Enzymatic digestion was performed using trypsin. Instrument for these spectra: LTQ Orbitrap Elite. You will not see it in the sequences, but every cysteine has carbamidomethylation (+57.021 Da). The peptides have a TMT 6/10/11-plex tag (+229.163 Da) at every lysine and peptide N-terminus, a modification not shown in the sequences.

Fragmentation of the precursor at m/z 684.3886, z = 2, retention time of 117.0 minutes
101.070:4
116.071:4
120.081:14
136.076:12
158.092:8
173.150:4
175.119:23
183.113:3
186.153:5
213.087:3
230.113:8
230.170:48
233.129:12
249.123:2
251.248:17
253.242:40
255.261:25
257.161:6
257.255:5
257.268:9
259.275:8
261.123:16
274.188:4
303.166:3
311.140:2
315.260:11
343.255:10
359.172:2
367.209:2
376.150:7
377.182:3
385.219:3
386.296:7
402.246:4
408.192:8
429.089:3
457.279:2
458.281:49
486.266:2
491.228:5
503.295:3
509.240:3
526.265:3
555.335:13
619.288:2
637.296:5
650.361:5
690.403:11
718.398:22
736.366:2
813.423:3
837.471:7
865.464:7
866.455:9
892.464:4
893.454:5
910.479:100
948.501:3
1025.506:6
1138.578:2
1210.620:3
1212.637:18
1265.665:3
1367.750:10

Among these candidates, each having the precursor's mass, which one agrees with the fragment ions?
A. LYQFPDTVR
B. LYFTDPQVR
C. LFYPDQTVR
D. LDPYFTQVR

D
In terms of matched b and y ions, the counts are 4 for A, 5 for B, 6 for C and 13 for D.

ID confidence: highly likely
Assigned peaks: {"101.07": "imm Q", "120.08": "imm F", "136.08": "imm Y", "158.09": "y1-NH3", "175.12": "y1", "213.09": "internal DP", "230.11": "internal TQ", "230.17": "intact tag", "233.13": "internal PY-CO", "249.12": "internal FT", "257.16": "y2-NH3", "261.12": "internal PY", "274.19": "y2", "311.14": "internal YF", "315.26": "a1", "343.26": "b1", "359.17": "internal FTQ-H2O", "376.15": "internal DPY", "377.18": "internal FTQ", "385.22": "y3-NH3", "402.25": "y3", "408.19": "internal PYF", "458.28": "b2", "486.27": "y4-NH3", "503.30": "y4", "509.24": "internal PYFT", "555.34": "b3", "637.30": "internal PYFTQ", "650.36": "y5", "690.40": "a4", "718.40": "b4", "736.37": "internal PYFTQV", "813.42": "y6", "837.47": "a5", "865.46": "b5", "892.46": "y7-H2O", "893.45": "y7-NH3", "910.48": "y7", "948.50": "b6-H2O", "1025.51": "y8", "1367.75": "prec"}